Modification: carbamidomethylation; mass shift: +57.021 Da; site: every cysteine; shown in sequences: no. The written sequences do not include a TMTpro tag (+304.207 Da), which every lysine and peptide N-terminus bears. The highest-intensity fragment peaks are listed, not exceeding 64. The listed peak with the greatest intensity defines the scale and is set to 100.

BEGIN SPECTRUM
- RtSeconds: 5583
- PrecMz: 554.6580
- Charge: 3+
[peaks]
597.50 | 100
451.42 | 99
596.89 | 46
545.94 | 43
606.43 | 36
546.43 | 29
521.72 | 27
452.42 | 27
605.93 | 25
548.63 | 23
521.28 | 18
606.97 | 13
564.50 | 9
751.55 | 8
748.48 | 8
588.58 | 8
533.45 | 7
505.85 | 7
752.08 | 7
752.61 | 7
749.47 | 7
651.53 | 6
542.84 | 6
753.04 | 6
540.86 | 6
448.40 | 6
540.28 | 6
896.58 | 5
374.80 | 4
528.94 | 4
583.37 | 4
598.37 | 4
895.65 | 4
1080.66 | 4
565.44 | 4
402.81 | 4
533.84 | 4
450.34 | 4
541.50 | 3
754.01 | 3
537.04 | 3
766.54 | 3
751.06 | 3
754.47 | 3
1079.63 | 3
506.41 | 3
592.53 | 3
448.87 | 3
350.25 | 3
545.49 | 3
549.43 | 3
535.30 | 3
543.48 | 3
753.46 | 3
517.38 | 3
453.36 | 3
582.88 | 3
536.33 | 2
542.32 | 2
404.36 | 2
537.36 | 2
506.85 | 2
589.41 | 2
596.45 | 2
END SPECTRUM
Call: VIACFDSLK at M+1
Reliability: 0.90
Next best: FEAIMMALK - 0.05
Another sequence also explains some of the peaks.
Calculated mass: 1659.9515 Da | Explained intensity: 43% | Precursor neutral mass: 1660.952 Da (M+1 peak) | Residues the ladder does not order: none
Peaks accounted for (first sequence): 451.42 = y1+, 564.50 = y2+, 651.53 = y3+, 766.54 = y4+, 404.36 = b1+, 517.38 = b2+, 588.58 = b3+, 748.48 = b4+, 505.85 = b6++, 605.93 = b8++, 546.43 = y2-H2O+, 1079.63 = b7-H2O+, 596.89 = b8-H2O++, 548.63 = p-H2O+++, 452.42 = y1+ 13C, 565.44 = y2+ 13C, 589.41 = b3+ 13C

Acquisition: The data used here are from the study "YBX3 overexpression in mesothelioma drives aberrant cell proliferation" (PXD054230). The sample material stems from Homo sapiens. Protein cleavage by trypsin. Instrument = Orbitrap Fusion Lumos; fragmentation = CID. Fragment tolerance: 0.5 m/z.